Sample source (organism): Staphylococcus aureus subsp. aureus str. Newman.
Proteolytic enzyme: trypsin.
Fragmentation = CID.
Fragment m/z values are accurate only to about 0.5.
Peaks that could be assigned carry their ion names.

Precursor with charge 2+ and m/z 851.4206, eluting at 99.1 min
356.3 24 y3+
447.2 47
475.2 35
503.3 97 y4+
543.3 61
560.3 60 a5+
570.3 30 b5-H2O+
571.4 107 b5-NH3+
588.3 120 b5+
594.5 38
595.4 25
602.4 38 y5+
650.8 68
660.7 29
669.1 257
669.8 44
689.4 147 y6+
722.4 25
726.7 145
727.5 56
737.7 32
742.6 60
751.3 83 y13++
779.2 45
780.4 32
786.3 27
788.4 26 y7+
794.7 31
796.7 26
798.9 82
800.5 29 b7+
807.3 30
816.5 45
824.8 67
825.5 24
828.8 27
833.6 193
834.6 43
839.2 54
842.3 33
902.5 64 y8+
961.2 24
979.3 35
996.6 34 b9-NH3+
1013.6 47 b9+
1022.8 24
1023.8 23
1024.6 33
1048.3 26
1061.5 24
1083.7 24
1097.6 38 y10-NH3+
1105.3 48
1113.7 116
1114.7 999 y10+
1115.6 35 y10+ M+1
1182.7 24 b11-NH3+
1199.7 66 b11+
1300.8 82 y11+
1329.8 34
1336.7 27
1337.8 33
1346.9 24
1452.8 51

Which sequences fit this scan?
1. ISSNWPDNVSVFSNK[+8.0142] | secure